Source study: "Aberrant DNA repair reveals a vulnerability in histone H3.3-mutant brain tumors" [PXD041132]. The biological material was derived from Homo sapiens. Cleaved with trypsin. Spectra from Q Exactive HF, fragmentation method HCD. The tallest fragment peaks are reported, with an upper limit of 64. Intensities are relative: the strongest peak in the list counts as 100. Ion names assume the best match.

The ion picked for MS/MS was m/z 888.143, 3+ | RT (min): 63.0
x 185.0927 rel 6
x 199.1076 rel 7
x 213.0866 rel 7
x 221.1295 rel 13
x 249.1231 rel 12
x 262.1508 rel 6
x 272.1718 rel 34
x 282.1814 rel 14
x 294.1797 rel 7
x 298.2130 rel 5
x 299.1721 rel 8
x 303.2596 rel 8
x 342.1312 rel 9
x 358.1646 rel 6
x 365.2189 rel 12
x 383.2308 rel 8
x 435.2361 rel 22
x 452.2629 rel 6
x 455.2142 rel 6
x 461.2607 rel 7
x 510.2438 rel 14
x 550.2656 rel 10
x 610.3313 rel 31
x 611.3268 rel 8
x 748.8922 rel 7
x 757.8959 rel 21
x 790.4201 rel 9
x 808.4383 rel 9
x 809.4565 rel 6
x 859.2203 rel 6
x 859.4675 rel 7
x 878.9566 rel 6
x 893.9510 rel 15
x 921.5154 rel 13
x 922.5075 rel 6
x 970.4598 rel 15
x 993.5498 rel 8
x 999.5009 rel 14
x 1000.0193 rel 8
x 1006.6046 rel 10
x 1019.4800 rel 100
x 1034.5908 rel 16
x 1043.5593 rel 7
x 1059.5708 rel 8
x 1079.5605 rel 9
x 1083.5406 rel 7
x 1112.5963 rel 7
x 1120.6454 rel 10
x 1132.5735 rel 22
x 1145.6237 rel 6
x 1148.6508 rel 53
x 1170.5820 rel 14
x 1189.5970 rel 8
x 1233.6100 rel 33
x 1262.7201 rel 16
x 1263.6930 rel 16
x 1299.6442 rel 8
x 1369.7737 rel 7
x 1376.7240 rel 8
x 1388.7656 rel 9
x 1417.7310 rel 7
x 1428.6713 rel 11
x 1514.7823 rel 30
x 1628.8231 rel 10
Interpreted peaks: y2 +PR = 272.1718, y3 +Y = 435.2361, y4 +D = 550.2656, y9 = 1019.4800, y9++ = 510.2438, y10 +L = 1132.5735, y11 +T = 1233.6100, y12 +K[+56.0262] = 1417.7310, y13 +P = 1514.7823, y13++ = 757.8959, y14 +N = 1628.8231, b5++ = 249.1231, b6 +L = 610.3313, b8 +PT = 808.4383, b9 +L = 921.5154, b9++ = 461.2607, b10 +L = 1034.5908, b11 +N = 1148.6508, y13-H2O++ = 748.8922, b8-H2O = 790.4201, a10 = 1006.6046, a11 = 1120.6454, int(PS) = 185.0927, int(PT) = 199.1076, int(DP) = 213.0866, int(PK[+56.0262]) = 282.1814, int(PK[+56.0262]T-H2O) = 365.2189, int(PK[+56.0262]T) = 383.2308
Hits:
1. GRDPALPTLLNPK[+56.0262]TLPSGLDDYPR (90%)
Calculated mass: 2661.4126 Da | Matched intensity: 63% | Bond coverage: 13 of 23 | Source protein: Mannosyl-oligosaccharide glucosidase (MOGS, Q13724) | Taxon: Homo sapiens | Precursor neutral mass: 2661.407 Da | Stretches of unproven order: G1-A5, P7-T8, P16-D20, P23-R24